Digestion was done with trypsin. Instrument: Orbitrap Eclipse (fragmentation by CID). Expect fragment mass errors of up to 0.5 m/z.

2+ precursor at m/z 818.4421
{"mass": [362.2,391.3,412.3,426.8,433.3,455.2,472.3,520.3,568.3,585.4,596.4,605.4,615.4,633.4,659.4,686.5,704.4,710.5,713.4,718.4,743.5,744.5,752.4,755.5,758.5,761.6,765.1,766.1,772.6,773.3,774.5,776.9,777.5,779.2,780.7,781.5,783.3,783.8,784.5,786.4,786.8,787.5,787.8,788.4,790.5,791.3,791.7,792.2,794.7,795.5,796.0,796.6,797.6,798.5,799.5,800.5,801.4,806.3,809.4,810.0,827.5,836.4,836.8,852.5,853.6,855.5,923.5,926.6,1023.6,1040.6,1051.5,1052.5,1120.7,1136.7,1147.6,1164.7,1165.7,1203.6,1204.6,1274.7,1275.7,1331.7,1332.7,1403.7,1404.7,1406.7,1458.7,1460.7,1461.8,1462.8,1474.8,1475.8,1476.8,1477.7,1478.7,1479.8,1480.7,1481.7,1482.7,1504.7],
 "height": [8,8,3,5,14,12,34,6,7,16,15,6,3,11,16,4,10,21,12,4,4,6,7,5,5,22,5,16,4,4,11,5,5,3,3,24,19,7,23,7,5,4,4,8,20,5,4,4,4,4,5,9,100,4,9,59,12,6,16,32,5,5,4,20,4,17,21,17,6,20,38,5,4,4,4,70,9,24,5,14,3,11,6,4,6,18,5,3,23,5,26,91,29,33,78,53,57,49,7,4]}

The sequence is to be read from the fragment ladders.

In neutral form, the 2+ precursor at m/z 818.4421 has a mass of 1634.870 Da.

Starting from water plus a proton (19.018), the y series reads from the C-terminus:
y 472.3: +453.3 = a gap that this step does not resolve
y 585.4: +113.1 = L/I
y 713.4: +128.0 = Q
y 784.5: +71.1 = A
y 855.5: +71.0 = A
y 926.6: +71.1 = A
y 1040.6: +114.0 = N
y 1203.6: +163.0 = Y
y 1274.7: +71.1 = A
Gap from the last y ion to MH+: 361.2 = G with the terminal +304.21

b series, read from the N-terminus, beginning at a proton (1.007):
b1 362.2: +361.2 = G with the terminal +304.21
b2 433.3: +71.1 = A
b3 596.4: +163.1 = Y
b4 710.5: +114.1 = N
b5 781.5: +71.0 = A
b6 852.5: +71.0 = A
b7 923.5: +71.0 = A
b8 1051.5: +128.0 = Q
b9 1164.7: +113.2 = L/I
b 1461.8: +297.1 = a gap, perhaps C(+57.02) + H
Interval from the last b ion to the full peptide (MH+ less H2O): 156.1 = R

That gives [TMTpro]-GAYNAAAQL(297.1 Da)R; these steps do not settle the rest. Any L could be I.

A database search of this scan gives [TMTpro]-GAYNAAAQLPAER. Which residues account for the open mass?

PAE weighs 297.132, for the gap of 297.1.
Its calculated mass is 1634.870 Da, and the precursor gives 1634.870.

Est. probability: 99%
Peak annotations: 1164.7 = b9; 1051.5 = b8; 472.3 = y4; 1203.6 = y11; 781.5 = b5; 784.5 = y7; 1461.8 = b12; 710.5 = b4; 923.5 = b7; 1040.6 = y10; 852.5 = b6; 926.6 = y9; 855.5 = y8; 809.4 = p-H2O^2+; 585.4 = y5; 596.4 = b3; 1274.7 = y12; 433.3 = b2; 455.2 = y4-NH3; 713.4 = y6; 1165.7 = b9 M+1; 362.2 = b1; 1052.5 = b8 M+1; 1204.6 = y11 M+1; 1462.8 = b12 M+1; 1147.6 = b9-NH3; 1136.7 = a9; 853.6 = b6 M+1; 1275.7 = y12 M+1